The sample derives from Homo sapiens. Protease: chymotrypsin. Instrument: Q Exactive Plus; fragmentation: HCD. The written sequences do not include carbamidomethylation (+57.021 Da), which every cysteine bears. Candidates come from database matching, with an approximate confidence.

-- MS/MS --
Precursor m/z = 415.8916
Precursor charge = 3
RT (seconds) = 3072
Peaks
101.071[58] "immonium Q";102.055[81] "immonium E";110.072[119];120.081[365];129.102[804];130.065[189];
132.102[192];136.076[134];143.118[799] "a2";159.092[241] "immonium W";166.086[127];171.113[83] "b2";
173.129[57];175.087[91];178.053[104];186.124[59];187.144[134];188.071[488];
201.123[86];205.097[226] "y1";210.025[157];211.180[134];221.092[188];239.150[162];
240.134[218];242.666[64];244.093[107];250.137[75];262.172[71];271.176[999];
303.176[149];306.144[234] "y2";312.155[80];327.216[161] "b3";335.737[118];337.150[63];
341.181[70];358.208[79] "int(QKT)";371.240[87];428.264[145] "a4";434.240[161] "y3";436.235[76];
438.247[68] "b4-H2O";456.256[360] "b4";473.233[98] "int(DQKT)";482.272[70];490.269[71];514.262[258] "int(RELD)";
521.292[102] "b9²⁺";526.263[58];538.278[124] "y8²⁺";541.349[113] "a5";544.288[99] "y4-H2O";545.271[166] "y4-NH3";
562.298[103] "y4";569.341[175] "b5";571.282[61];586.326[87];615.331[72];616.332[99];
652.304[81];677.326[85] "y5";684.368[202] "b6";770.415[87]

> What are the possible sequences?
GIRELDQKTW
Posterior probability: 99%
Competing matches: none

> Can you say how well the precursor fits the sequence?
The calculated m/z is 415.8911, so the error is +1.3 ppm.